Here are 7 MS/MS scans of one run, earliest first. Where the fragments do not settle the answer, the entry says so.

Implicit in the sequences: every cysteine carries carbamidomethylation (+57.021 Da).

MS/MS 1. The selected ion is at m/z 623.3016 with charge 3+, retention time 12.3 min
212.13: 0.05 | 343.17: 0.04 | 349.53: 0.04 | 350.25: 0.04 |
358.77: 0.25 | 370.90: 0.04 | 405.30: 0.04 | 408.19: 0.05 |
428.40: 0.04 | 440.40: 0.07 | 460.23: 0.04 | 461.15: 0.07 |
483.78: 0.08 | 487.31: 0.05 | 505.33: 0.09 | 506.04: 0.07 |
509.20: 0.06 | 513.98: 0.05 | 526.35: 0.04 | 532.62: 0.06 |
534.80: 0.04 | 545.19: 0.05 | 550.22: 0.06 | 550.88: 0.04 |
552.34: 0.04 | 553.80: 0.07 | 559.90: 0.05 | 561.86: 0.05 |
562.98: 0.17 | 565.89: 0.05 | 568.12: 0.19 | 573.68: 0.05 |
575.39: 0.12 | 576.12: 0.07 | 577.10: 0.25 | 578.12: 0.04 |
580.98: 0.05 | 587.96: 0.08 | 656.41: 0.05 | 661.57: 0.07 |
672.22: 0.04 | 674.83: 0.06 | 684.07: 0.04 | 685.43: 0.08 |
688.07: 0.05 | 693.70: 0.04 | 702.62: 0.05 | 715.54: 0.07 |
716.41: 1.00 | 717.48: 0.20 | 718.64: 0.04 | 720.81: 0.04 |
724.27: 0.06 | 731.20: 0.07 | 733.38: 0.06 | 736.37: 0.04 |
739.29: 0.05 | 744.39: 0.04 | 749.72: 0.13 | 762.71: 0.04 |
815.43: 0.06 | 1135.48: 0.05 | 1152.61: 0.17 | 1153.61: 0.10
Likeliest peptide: [Formyl]-DNLQHKDSSVPNTGTAR
ID confidence: 0.75
Other contenders: none close
Ions assigned:
716.41 → y7
577.10 → b10++
358.77 → y7++
717.48 → y7 isotope
1152.61 → b10
749.72 → y14++
1153.61 → b10 isotope
505.33 → y5
483.78 → b8++
685.43 → y13++
815.43 → y8
343.17 → a3

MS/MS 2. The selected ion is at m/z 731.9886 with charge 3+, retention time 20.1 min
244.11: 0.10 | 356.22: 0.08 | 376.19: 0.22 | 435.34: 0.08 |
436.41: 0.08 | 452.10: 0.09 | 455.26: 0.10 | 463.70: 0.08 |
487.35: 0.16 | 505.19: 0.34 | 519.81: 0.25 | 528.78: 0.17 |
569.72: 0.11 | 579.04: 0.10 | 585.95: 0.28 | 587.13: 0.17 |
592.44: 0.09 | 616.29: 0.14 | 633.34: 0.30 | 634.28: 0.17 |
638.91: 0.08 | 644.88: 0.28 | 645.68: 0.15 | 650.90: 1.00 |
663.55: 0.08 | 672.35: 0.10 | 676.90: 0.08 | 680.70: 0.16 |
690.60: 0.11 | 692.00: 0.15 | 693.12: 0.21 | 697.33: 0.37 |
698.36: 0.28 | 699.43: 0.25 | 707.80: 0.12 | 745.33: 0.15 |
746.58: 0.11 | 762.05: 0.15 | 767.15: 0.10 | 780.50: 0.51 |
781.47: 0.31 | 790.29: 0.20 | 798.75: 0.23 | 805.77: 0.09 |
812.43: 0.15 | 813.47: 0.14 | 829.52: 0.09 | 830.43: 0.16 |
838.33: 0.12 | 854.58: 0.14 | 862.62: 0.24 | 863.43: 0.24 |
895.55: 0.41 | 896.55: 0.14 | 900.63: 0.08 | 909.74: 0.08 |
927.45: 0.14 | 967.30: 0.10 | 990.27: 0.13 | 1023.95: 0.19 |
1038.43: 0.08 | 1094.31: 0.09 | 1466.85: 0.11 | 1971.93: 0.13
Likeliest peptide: EMPPLRGGDDTSRM[Oxidation]EEVGGSG selected as M+1
ID confidence: 0.30
Other contenders: EM[Oxidation]PPLRGGDDTSRMEEVGGSG selected as M+1 (prob. 0.05)
The site of the modification is ambiguous.
Ions assigned (best match):
780.50 → b14++
505.19 → y6
376.19 → y5
616.29 → y7-H2O
838.33 → b8
455.26 → b4
967.30 → y19++
909.74 → b16++ or y18-H2O++
900.63 → b16-H2O++

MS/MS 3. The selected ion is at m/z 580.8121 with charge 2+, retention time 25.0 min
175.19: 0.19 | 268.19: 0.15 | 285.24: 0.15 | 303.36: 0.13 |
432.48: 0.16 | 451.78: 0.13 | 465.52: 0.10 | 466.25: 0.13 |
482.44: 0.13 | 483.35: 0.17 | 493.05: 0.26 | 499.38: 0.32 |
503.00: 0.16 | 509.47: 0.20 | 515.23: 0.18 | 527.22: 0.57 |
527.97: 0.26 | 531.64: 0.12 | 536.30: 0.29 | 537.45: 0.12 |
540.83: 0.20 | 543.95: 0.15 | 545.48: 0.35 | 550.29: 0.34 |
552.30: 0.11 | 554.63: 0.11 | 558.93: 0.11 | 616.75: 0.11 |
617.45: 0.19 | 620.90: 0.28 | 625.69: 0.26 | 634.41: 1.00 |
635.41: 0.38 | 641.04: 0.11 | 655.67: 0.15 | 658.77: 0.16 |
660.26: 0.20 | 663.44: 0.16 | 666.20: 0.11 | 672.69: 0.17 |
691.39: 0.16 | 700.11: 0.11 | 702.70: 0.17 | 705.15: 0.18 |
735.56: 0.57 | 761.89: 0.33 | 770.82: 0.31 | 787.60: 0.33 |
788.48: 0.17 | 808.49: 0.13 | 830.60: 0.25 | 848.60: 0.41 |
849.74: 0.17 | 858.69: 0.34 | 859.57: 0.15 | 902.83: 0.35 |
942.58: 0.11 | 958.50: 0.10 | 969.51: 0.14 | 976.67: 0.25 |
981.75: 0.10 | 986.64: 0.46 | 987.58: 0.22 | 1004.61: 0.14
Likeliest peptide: [Formyl]-RQLTPYAQR
ID confidence: 0.85
Other contenders: none close
Modified residues: formylation on the N-terminus
Calculated monoisotopic mass: 1159.6098 Da
Matched intensity: 44%
Ions assigned:
634.41 → y5
527.22 → b4
735.56 → y6
986.64 → b8
848.60 → y7
635.41 → y5 isotope
858.69 → b7
787.60 → b6
830.60 → y7-H2O or a7
976.67 → y8
987.58 → b8 isotope
509.47 → b4-H2O
175.19 → y1
617.45 → y5-NH3
849.74 → y7 isotope
788.48 → b6 isotope
859.57 → b7 isotope
285.24 → a2 or y2-H2O
969.51 → b8-NH3
303.36 → y2

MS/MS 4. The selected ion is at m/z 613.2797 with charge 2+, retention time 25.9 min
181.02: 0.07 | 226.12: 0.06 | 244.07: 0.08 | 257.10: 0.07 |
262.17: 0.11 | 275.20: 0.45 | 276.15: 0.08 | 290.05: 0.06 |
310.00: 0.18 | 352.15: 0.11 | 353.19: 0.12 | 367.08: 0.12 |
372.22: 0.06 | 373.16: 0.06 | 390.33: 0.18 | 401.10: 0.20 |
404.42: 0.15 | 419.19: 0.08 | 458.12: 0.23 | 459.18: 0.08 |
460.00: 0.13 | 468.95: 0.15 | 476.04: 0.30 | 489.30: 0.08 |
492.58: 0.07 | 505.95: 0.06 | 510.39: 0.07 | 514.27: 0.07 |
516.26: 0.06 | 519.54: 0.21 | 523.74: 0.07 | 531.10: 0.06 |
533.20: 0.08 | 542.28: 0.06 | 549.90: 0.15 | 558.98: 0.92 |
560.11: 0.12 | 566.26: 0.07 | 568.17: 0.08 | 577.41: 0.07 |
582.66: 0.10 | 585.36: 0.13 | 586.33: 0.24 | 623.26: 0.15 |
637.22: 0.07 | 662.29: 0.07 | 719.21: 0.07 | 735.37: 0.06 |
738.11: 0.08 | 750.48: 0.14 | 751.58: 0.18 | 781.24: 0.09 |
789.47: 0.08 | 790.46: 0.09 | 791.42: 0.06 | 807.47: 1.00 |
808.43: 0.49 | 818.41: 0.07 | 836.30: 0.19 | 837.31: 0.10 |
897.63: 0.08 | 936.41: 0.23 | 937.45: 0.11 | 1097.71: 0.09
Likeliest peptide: [Formyl]-CTEGFNVDKK
ID confidence: 0.85
Other contenders: none close
Modified residues: formylation on the N-terminus
Calculated monoisotopic mass: 1224.5445 Da
Matched intensity: 59%
Ions assigned:
807.47 → y7
808.43 → y7 isotope
275.20 → y2
476.04 → b4
586.33 → y5-NH3
458.12 → b4-H2O
936.41 → y8
519.54 → y9++
401.10 → b3-H2O
836.30 → b7
390.33 → y3
468.95 → y8++
404.42 → y7++
623.26 → b5
750.48 → y6
585.36 → y5-H2O
262.17 → a2
937.45 → y8 isotope
837.31 → b7 isotope
790.46 → y7-NH3
419.19 → b3
789.47 → y7-H2O
489.30 → y4
459.18 → b4-H2O isotope
818.41 → b7-H2O
719.21 → b6-H2O
290.05 → b2
373.16 → y3-NH3
372.22 → y3-H2O
791.42 → y7-NH3 isotope

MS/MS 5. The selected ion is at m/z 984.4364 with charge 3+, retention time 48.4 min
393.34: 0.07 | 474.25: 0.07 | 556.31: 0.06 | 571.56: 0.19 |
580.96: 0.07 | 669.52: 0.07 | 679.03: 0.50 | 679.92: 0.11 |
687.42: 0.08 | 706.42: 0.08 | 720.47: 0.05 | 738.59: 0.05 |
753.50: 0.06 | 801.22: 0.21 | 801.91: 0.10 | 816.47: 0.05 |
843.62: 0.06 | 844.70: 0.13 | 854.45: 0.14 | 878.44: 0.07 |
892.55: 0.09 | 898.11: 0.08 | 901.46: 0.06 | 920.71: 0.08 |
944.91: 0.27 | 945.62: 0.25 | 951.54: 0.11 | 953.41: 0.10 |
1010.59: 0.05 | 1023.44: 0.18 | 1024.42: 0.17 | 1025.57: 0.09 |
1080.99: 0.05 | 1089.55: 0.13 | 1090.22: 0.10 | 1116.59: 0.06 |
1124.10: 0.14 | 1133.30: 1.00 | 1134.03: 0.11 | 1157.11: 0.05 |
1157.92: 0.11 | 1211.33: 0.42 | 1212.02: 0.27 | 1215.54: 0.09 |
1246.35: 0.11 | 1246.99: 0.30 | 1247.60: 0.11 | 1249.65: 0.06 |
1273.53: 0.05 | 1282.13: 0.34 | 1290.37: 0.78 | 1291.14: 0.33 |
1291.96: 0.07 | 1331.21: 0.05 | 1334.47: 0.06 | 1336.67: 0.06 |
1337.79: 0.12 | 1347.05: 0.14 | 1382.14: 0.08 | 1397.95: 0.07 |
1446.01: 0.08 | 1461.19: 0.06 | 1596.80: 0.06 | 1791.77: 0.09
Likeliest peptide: TSALSAK[Formyl]SCESNSPFPVHPGTAECCTK
ID confidence: 0.85
Other contenders: none close
Modified residues: formylation on K7
Calculated monoisotopic mass: 2950.2895 Da
Matched intensity: 52%
Ions assigned:
1133.30 → y20++
1290.37 → y23++
679.03 → y12++
1211.33 → y21++
1246.99 → y22++
944.91 → y17++
801.22 → y14++
1023.44 → y9
1124.10 → y20-H2O++
1347.05 → y24++
1089.55 → y19++
844.70 → y15++
1337.79 → y24-H2O++
1247.60 → b12-NH3
1791.77 → b17
687.42 → b7
1382.14 → y25++
580.96 → y10++
1334.47 → b13-NH3
901.46 → y16++

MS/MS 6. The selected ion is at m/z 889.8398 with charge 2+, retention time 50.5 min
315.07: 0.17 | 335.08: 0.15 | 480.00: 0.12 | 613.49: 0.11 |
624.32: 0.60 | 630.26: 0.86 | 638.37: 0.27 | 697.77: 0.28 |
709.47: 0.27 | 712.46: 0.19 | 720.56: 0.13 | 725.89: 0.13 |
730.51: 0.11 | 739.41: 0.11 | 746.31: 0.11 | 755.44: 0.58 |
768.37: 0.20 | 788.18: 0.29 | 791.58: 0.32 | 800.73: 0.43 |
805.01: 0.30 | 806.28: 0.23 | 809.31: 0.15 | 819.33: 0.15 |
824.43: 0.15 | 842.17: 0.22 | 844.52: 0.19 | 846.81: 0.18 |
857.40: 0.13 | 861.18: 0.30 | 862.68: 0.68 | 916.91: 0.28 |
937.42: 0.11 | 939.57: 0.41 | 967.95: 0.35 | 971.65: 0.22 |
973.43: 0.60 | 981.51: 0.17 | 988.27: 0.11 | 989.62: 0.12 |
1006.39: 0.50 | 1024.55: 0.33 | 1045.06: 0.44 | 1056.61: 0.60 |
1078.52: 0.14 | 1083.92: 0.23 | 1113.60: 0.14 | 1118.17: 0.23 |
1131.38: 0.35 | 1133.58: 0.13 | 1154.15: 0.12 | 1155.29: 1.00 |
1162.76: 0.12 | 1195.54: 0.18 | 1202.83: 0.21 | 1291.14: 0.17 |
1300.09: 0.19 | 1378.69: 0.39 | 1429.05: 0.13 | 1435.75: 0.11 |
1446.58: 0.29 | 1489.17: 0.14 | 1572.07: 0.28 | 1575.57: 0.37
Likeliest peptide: [Formyl]-ADGESCSASMMYQEGK
ID confidence: 0.80
Other contenders: none close
Ions assigned:
1155.29 → b11
630.26 → b6-H2O
973.43 → y8
624.32 → y5
755.44 → y6
1006.39 → b10-H2O
1378.69 → y12
1575.57 → b14
1131.38 → y10
1024.55 → b10
1446.58 → b13
788.18 → b8-H2O
806.28 → b8

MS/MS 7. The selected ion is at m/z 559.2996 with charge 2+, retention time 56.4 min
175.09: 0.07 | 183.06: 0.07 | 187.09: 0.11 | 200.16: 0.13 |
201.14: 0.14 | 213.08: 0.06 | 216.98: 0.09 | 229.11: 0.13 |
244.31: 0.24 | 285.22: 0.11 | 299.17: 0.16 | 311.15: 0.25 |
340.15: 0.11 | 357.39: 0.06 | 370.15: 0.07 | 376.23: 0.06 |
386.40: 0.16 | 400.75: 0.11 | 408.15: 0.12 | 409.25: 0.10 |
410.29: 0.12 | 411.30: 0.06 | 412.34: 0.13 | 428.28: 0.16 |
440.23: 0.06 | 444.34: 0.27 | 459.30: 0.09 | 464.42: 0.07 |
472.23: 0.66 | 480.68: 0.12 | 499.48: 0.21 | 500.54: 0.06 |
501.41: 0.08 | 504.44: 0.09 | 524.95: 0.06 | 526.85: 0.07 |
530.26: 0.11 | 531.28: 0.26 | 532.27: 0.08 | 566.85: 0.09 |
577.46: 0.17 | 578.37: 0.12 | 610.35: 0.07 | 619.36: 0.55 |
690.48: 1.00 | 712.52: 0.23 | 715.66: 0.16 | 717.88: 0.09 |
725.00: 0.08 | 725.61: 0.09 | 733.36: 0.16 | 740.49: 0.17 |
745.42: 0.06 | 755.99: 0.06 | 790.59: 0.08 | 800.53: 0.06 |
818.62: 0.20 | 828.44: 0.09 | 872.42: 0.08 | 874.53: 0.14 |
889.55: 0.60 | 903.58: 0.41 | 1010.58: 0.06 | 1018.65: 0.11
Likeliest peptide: LDAQAS[Formyl]FLPK
ID confidence: 0.80
Other contenders: none close
Ions assigned:
690.48 → y6
889.55 → y8
619.36 → y5
244.31 → y2
499.48 → b5
818.62 → y7
428.28 → b4
874.53 → b8
201.14 → a2
229.11 → b2
410.29 → b4-H2O
504.44 → y4
357.39 → y3
800.53 → y7-H2O
500.54 → b5 isotope

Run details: The sample was obtained from Homo sapiens. The protein sample was treated with trypsin for digestion. Fragmentation was carried out by CID, with LTQ Orbitrap Elite as the instrument. MS2 resolution: low (0.5 m/z tolerance).